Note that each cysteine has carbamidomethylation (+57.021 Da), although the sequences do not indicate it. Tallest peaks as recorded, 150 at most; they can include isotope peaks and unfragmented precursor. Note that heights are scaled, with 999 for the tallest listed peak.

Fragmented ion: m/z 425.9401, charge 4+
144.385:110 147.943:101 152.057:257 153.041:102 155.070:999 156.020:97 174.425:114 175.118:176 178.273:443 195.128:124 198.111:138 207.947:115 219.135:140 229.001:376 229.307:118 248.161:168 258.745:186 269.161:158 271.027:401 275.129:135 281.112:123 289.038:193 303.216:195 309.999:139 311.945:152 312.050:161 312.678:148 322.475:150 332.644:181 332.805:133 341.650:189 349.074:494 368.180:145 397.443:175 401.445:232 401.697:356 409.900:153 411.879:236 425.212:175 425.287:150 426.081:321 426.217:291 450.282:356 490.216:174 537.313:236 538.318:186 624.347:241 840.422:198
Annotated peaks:
  175.12 y1 +R
  303.22 y2 +K
  450.28 y3 +F
  537.31 y4 +S
  269.16 y4^2
  624.35 y5 +S
  312.68 y5^2
  840.42 y7 +TD
  275.13 b5-H3PO4^2
  332.64 b6-H3PO4^2
  490.22 b9-H3PO4^2
  401.45 precursor-H3PO4^4
  401.70 precursor-H3PO4^4 13C
First choice: REHS[+79.9663]GDVTDSSFKR
Reliability: 0.95
Modified residues: phosphorylation on S4 | Chemical formula: C66H106N23O28P | Theoretical neutral mass: 1699.7315 Da | Precursor mass error: -0.1 ppm | Bond coverage: 6 of 13 | Measured neutral mass: 1699.731 Da

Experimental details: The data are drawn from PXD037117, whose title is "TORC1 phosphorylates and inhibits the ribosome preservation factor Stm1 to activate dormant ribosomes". The study covers Saccharomyces cerevisiae and Homo sapiens. Sample details: extract: phosphopeptides (Fe(III)-IMAC enrichment). The experiment used Orbitrap Fusion Lumos as its mass spectrometer.